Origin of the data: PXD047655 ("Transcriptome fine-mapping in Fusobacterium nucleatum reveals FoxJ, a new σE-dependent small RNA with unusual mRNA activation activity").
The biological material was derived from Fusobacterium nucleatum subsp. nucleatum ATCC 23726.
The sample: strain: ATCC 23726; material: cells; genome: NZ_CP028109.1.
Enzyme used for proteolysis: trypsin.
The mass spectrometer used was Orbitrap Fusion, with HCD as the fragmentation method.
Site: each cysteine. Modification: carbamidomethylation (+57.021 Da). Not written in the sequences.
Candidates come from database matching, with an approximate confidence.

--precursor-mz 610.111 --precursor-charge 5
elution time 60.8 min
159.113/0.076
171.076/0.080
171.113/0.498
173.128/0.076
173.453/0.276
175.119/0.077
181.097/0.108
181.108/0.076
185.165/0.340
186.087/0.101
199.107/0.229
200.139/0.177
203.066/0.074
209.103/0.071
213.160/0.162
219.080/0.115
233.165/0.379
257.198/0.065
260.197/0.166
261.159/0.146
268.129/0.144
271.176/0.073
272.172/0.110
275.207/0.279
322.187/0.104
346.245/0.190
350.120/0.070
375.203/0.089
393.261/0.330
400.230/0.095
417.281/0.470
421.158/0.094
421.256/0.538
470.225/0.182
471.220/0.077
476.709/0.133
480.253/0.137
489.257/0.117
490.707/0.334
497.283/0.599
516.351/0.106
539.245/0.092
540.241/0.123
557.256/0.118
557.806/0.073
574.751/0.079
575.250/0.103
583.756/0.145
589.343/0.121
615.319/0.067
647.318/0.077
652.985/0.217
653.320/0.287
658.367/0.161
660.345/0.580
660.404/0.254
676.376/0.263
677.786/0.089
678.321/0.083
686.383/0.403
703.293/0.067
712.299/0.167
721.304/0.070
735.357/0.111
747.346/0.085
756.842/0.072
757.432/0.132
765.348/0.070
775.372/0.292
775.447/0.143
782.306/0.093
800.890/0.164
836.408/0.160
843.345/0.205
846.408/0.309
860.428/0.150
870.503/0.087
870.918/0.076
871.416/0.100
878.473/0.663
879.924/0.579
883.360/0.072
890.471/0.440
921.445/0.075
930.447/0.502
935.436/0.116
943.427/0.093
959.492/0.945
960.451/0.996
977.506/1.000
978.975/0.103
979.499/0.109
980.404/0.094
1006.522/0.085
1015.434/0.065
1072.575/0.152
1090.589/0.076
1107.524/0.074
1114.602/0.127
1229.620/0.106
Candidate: VLAHPASVDSIPTSANQEDHVSMGSVAAKK (0.99)
Formula: C129H212N38O45S
Calculated mass: 3045.5189 Da
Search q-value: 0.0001
Protein match: Histidine ammonia-lyase 1 (hutH1, Q8RFC2)
Position in protein: 402-431
Taxon: Fusobacterium nucleatum
Observed mass: 3045.519 Da
Peak identities: 171.113 (internal-VA), 181.097 (internal-PT-H2O), 181.108 (internal-AH-CO), 185.165 (a(2)), 186.087 (internal-AN), 199.107 (internal-PT), 200.139 (internal-AK), 203.066 (internal-DS), 209.103 (internal-AH), 213.160 (b(2)), 219.080 (internal-SM), 257.198 (y(2)-H2O), 271.176 (internal-AAK), 275.207 (y(2)), 322.187 (internal-LAH), 346.245 (y(3)), 393.261 (a(4)), 417.281 (y(4)), 421.256 (b(4)), 470.225 (internal-PASVD), 471.220 (internal-PTSAN), 480.253 (b(10)-H2O²⁺), 489.257 (b(10)²⁺), 516.351 (y(5)), 557.256 (internal-PASVDS), 557.806 (y(11)²⁺), 589.343 (b(6)), 615.319 (y(12)²⁺), 652.985 (y(19)³⁺), 653.320 (y(19)³⁺ isotope), 658.367 (b(7)-H2O), 660.404 (y(7)), 676.376 (b(7)), 735.357 (y(14)-NH3²⁺), 757.432 (b(8)-H2O), 775.447 (b(8)), 800.890 (y(15)²⁺), 836.408 (y(16)²⁺), 870.918 (y(17)-H2O²⁺), 871.416 (y(17)-NH3²⁺), 878.473 (y(9)), 879.924 (y(17)²⁺), 890.471 (b(9)), 921.445 (y(18)-H2O²⁺), 930.447 (y(18)²⁺), 959.492 (b(10)-H2O), 977.506 (b(10)), 978.975 (y(19)²⁺), 1072.575 (b(11)-H2O), 1090.589 (b(11)), 1114.602 (y(11)), 1229.620 (y(12))